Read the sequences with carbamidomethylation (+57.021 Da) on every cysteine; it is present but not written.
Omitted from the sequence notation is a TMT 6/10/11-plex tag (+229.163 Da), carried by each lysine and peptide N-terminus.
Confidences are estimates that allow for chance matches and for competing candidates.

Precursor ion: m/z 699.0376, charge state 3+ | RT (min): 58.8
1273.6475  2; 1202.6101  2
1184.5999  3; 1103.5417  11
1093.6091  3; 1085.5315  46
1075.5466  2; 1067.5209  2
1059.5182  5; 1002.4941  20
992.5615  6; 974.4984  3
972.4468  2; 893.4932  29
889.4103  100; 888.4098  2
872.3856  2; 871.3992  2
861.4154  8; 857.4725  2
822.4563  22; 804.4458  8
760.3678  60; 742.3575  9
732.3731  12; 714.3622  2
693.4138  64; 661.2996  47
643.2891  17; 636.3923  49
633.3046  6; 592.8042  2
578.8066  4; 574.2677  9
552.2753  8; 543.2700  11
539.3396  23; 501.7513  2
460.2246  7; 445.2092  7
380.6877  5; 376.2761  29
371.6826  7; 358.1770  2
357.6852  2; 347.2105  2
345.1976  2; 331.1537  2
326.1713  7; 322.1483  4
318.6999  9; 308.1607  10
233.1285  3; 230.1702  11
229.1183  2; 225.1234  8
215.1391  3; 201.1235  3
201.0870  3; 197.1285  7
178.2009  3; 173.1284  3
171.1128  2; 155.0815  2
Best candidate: DDNSVELTVAEGPYK - 99%
Elemental formula: C86[13C]8H149N19[15N]2O32 | Intensity explained: 87% | Bonds covered: 14 of 14 | Order not shown by the fragments: none
Interpreted peaks: y1 = 376.28; y2 = 539.34; y3 = 636.39; y3++ = 318.70; y4 = 693.41; y4++ = 347.21; y5 = 822.46; y6 = 893.49; y7 = 992.56; y8 = 1093.61; b1 = 345.20; b2 = 460.22; b3 = 574.27; b4 = 661.30; b5 = 760.37; b6 = 889.41; b7 = 1002.49; b8 = 1103.54; b9 = 1202.61; b10 = 1273.65; y5-H2O = 804.45; b4-H2O = 643.29; b5-H2O = 742.36; b6-H2O = 871.40; b6-NH3 = 872.39; b8-H2O = 1085.53; b9-H2O = 1184.60; a4 = 633.30; a5 = 732.37; a6 = 861.42; a7 = 974.50; a8 = 1075.55; internal GP = 155.08; internal VA = 171.11; internal TV-CO = 173.13; internal LT-H2O = 197.13; internal AE = 201.09; internal TV = 201.12; internal LT = 215.14; internal VE = 229.12; tag ion = 230.17

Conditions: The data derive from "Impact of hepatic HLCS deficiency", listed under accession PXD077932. The sample was taken from Mus musculus. Sample details: run type: fraction series; material: liver; genotype: Hlcs floxed; time: 24 h fasted; tmt mix: eGFP-injected control and iCre-injected Hlcs liver knockout; fraction: 20. The peptides come from proteins digested with trypsin. Note that the data were acquired on Orbitrap Fusion Lumos with HCD fragmentation.